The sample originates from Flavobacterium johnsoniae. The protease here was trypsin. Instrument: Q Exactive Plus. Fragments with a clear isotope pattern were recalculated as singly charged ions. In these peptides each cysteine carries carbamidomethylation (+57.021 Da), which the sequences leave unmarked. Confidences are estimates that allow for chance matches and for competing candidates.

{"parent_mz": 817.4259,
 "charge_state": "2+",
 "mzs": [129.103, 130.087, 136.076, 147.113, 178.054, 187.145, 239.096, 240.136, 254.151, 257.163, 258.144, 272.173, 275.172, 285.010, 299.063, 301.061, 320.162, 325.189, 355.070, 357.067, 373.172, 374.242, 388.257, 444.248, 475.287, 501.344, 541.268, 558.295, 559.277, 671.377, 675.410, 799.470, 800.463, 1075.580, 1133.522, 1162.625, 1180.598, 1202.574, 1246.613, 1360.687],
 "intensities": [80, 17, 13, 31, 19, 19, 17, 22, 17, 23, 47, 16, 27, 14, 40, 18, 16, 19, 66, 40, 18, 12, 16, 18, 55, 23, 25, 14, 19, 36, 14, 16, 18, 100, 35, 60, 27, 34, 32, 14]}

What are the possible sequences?
1. KEDVSPAQYDLIQK (0.99)

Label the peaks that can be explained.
{"129.103": "y1-H2O", "130.087": "y1-NH3", "136.076": "imm Y", "147.113": "y1", "240.136": "b2-H2O", "257.163": "y2-H2O", "258.144": "b2", "275.172": "y2", "373.172": "b3", "388.257": "y3", "501.344": "y4", "541.268": "b5-H2O", "559.277": "b5", "1075.580": "y9", "1133.522": "b10", "1162.625": "y10", "1246.613": "b11"}

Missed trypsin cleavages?
Count: 1. Location: after K1.

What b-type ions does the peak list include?
b2, b3, b5, b10 and b11.

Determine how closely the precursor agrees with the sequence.
Calculated m/z 817.4252 implies an error of +0.8 ppm.